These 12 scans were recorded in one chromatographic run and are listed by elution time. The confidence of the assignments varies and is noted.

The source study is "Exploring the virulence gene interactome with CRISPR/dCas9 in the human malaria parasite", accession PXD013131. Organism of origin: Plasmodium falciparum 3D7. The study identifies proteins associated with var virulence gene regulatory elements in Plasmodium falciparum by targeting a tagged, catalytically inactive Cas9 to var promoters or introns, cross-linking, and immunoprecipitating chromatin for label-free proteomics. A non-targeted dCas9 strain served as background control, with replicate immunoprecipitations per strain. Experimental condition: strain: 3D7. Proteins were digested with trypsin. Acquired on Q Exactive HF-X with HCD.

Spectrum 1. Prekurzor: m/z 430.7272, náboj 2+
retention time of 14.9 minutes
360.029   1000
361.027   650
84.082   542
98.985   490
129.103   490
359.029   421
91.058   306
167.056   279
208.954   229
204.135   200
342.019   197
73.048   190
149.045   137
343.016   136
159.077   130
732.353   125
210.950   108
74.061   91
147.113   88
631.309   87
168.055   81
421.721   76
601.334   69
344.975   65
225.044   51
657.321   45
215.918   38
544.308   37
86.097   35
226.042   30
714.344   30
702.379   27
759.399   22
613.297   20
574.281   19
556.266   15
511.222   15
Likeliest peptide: KTGTGPDGK
Match probability: 90%
Formula: C35H61N11O14; Calculated mass: 859.4399 Da; Intensity explained: 28%; Bond coverage: 5 of 8; From protein: Histone H2B (PF3D7_1105100, Q8IIV1); Stretches of unproven order: T4-D7
Labelled peaks:
imm T 74.061
imm K-NH3 84.082
y1-H2O+ 129.103
y1+ 147.113
y2+ 204.135
p-H2O++ 421.721
y6+ 574.281
y7-H2O+ 613.297
y7+ 631.309
b7+ 657.321
b8+ 714.344
y8+ 732.353

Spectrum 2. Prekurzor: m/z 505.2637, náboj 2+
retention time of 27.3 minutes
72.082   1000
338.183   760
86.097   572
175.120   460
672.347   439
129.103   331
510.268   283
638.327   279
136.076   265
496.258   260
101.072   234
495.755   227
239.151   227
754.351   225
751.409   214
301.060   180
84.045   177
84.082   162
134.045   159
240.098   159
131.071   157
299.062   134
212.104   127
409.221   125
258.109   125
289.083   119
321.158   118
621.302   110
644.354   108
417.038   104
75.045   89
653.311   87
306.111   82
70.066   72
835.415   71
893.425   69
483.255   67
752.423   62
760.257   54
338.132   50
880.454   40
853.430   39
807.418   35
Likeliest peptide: VRTWEYR
Match probability: 75%
Labelled peaks:
imm V 72.082
imm E-H2O 84.045
imm Y 136.076
y1+ 175.120
b2-NH3+ 239.151
y2-NH3+ 321.158
y2+ 338.183
p-H2O++ 496.258
a5+ 644.354
y4+ 653.311
b5+ 672.347
y5+ 754.351
a6+ 807.418
b6+ 835.415
y6-NH3+ 893.425

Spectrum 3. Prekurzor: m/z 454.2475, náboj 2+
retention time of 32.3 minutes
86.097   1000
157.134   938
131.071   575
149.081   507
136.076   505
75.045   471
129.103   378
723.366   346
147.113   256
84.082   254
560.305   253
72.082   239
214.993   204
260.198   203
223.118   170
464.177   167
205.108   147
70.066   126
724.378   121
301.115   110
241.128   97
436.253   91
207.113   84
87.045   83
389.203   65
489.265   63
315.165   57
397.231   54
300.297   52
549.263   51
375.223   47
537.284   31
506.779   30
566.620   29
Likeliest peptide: ALYANDIK
Match probability: 95%
Formula: C41H66N10O13; Calculated mass: 906.4811 Da; Intensity explained: 58%; Bond coverage: 6 of 7; From protein: Rhoptry protein, putative (PF3D7_0721400, Q8IBN7); Stretches of unproven order: A1-L2
Labelled peaks:
imm K-NH3 84.082
imm L/I 86.097
y1-H2O+ 129.103
imm Y 136.076
y1+ 147.113
a2+ 157.134
y2+ 260.198
int AND 301.115
y3+ 375.223
int YAND 464.177
y4+ 489.265
y5+ 560.305
y6+ 723.366

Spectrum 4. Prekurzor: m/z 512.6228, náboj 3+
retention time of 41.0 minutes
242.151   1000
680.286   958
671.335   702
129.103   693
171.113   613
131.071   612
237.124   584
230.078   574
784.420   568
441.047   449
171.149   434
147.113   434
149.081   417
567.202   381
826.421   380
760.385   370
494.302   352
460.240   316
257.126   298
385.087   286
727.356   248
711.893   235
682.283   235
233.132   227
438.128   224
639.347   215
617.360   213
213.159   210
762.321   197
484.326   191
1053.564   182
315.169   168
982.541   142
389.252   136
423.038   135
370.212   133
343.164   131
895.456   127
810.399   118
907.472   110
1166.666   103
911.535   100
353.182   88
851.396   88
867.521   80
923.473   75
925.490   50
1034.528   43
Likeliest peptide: IQQILPQNGDKPGK
Match probability: 70%
Labelled peaks:
y1-H2O+ 129.103
y1+ 147.113
b2+ 242.151
b3-NH3+ 353.182
b3+ 370.212
y12-NH3++ 639.347
y13++ 711.893
y8-NH3+ 826.421
y9-NH3+ 923.473
y10+ 1053.564
y11+ 1166.666

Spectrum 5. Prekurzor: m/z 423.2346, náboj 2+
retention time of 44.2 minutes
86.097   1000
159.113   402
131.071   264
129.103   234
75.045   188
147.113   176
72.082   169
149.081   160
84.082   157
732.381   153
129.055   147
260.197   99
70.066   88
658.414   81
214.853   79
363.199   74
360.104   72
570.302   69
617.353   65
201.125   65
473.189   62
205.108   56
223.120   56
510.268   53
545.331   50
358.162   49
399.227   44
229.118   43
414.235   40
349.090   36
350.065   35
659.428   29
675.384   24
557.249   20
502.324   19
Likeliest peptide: LDDELLK
Match probability: 90%
Formula: C37H64N8O14; Calculated mass: 844.4542 Da; Intensity explained: 51%; Bond coverage: 6 of 6; From protein: Eukaryotic translation initiation factor 3 subunit C (PF3D7_1206200, Q8I5Y3); Stretches of unproven order: none
Labelled peaks:
imm K-NH3 84.082
imm L/I 86.097
y1-H2O+ 129.103
y1+ 147.113
a2+ 201.125
b2+ 229.118
y2+ 260.197
int DEL 358.162
int DDE 360.104
p-H2O++ 414.235
b4+ 473.189
y4+ 502.324
y5+ 617.353
y6+ 732.381

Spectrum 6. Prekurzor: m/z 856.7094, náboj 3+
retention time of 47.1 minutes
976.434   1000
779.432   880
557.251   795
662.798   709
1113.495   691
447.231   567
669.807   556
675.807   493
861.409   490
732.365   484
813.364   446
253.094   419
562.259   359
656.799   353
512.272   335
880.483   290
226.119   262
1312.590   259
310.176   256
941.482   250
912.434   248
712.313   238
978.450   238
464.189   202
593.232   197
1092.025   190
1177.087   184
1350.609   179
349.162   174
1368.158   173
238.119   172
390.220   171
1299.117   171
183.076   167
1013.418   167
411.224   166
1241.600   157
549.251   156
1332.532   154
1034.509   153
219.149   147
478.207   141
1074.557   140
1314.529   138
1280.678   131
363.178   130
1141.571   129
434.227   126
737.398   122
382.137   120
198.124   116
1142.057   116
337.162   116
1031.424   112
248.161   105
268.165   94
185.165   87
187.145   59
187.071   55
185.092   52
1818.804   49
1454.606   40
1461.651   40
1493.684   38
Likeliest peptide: none found

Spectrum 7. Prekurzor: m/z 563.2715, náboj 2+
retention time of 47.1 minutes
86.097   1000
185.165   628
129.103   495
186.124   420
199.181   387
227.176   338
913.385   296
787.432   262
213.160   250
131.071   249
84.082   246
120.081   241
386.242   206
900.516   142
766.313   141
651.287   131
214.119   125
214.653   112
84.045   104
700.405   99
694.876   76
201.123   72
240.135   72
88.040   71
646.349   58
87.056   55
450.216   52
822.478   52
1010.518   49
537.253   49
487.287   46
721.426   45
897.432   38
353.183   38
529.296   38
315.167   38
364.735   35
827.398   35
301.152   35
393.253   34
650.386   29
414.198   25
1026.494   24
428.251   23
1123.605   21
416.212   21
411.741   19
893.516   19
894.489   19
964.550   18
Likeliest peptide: VLFDNSSMGR
Match probability: 99%
Formula: C47H76N14O16S; Calculated mass: 1124.5284 Da; Intensity explained: 41%; Bond coverage: 5 of 9; From protein: Serine/threonine protein phosphatase UIS2, putative (PF3D7_1464600, Q8IKJ1); Stretches of unproven order: V1-L2, S7-R10
Labelled peaks:
imm L/I 86.097
imm N 87.056
imm D 88.040
imm F 120.081
a2+ 185.165
b2+ 213.160
y4+ 450.216
y5+ 537.253
y6+ 651.287
y7+ 766.313
y8+ 913.385

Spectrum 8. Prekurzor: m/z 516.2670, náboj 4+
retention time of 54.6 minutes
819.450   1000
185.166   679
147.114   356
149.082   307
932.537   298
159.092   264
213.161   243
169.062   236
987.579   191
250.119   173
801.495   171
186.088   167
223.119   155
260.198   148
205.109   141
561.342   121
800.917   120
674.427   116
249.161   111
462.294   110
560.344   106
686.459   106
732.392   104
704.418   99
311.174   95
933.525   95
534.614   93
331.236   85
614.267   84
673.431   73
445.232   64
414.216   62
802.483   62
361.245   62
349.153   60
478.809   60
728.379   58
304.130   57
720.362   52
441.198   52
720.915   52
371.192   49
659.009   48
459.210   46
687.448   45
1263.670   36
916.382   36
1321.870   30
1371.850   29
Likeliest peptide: ANYLHSNFQWDKNLALK
Match probability: 99%
Formula: C95H140N26O26; Calculated mass: 2061.0432 Da; Intensity explained: 30%; Bond coverage: 10 of 16; From protein: Elongation factor 2 (PF3D7_1451100, Q8IKW5); Stretches of unproven order: A1-N2, S6-Q9, K12-L14
Labelled peaks:
y1+ 147.114
imm W 159.092
b2-NH3+ 169.062
b2+ 186.088
y2+ 260.198
y3+ 331.236
b3+ 349.153
int YLH 414.216
y6+ 686.459
y12++ 732.392
y13++ 800.917
y7+ 801.495
y8+ 987.579
Looks chimeric with: VLDELTLTK (2+, m/z 516.30): b2+ 213.161, y3+ 361.245, y4+ 462.294, y6+ 704.418, y7+ 819.450, y8+ 932.537

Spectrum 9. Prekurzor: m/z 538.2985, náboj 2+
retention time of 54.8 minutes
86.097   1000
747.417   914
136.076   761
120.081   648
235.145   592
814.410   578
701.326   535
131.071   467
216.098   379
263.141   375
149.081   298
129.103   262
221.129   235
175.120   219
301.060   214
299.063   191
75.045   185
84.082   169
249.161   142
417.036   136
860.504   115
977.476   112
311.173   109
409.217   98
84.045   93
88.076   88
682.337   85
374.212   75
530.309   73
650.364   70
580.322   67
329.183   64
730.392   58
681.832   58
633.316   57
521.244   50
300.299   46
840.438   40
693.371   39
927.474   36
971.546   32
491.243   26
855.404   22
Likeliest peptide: NTLPNFTIR
Match probability: 70%
Labelled peaks:
imm L/I 86.097
imm F 120.081
y1+ 175.120
b2+ 216.098
b3-H2O+ 311.173
b3+ 329.183
y6++ 374.212
y5+ 650.364
y6-NH3+ 730.392
y6+ 747.417
y7+ 860.504

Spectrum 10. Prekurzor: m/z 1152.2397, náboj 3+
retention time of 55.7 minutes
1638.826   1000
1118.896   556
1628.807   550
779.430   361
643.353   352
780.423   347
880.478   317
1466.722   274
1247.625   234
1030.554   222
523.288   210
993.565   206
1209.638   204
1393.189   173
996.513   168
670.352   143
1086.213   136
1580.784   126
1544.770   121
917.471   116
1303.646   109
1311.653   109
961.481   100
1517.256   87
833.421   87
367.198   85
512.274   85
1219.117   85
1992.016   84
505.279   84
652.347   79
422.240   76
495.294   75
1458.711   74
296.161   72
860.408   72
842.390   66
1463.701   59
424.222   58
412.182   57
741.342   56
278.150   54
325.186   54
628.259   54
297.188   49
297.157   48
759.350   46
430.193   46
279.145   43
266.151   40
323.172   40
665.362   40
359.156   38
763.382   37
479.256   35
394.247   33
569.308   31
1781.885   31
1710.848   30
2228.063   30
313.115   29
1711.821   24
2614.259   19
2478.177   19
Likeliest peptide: no peptide assigned

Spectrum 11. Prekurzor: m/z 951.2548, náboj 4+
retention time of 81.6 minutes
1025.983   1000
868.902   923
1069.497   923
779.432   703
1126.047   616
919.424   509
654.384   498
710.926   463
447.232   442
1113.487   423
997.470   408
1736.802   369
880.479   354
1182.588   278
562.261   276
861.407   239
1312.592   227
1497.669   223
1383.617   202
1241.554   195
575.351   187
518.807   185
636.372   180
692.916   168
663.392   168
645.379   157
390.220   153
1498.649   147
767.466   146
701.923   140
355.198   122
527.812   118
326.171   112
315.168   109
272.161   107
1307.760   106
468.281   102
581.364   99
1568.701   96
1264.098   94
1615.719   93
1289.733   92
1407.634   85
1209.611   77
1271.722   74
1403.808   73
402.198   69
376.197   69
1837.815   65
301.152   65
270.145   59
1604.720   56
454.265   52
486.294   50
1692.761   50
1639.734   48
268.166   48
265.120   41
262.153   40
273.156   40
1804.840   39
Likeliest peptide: unknown

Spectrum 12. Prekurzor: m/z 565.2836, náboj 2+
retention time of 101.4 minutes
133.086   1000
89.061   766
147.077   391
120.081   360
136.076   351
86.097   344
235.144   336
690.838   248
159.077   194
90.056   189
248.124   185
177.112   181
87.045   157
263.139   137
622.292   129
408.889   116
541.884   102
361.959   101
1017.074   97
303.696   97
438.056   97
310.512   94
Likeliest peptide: YVMDILFTGA
Match probability: 90%
Formula: C53H80N10O15S; Calculated mass: 1128.5525 Da; Intensity explained: 46%; Bond coverage: 5 of 9; From protein: Bifunctional farnesyl/geranylgeranyl diphosphate synthase (PF3D7_1128400, Q8II79); Stretches of unproven order: Y1-V2, M3-I5, L6-F7
Labelled peaks:
imm L/I 86.097
y1+ 90.056
imm F 120.081
imm Y 136.076
y2+ 147.077
int TG 159.077
a2+ 235.144
y3+ 248.124
b2+ 263.139
b5+ 622.292